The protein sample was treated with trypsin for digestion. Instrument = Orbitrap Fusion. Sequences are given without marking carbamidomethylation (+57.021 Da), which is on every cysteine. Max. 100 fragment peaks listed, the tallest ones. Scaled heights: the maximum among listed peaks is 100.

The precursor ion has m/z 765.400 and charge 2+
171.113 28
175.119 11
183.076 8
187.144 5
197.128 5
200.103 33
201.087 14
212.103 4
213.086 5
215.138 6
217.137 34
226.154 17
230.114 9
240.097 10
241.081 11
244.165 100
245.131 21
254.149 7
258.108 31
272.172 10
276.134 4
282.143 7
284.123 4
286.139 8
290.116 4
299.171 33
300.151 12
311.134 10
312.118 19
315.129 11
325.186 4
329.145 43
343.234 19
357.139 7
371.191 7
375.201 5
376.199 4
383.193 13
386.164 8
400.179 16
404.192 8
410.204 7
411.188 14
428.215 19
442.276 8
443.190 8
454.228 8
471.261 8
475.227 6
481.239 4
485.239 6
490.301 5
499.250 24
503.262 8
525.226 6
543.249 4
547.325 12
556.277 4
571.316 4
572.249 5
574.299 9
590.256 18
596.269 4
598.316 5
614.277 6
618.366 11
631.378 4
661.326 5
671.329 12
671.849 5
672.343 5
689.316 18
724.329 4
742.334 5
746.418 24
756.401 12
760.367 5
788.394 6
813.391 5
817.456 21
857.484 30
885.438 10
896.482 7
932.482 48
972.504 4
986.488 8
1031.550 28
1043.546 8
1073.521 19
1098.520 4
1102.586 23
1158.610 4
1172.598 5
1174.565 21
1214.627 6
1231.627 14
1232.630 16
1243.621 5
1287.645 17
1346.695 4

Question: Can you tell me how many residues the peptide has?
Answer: It contains 16 residues.

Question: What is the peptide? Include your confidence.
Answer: VAQEAVDAGAAGFVPK (0.99)

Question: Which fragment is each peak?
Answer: y2 = 244.165; y10 = 932.482; AQE internal = 329.145; b3 = 299.171; AGA internal = 200.103; y11 = 1031.550; b2 = 171.113; y8 = 746.418; b5 = 499.250; y12 = 1102.586; y9 = 817.456; b4 = 428.215; y3 = 343.234; y2-H2O = 226.154; y13 M+1 = 1232.630; AQEA internal = 400.179; b4-NH3 = 411.188; y13 = 1231.627; prec-H2O++ = 756.401; y5 = 547.325; y6 = 618.366; DAGA internal = 315.129; AQE-H2O internal = 311.134; AVD internal = 286.139; b3-NH3 = 282.143; b4-H2O = 410.204; y4 = 490.301; b6 = 598.316; AGFV internal = 375.201; AGF internal = 276.134; b5-H2O = 481.239
Looks chimeric with: MILTSTEGQEGLPR (2+), giving y1 = 175.119; b2 = 245.131; y2 = 272.172; y4 = 442.276; y5 = 571.316; y8 = 885.438; y9 = 986.488; y10 = 1073.521; y11 = 1174.565; y12 = 1287.645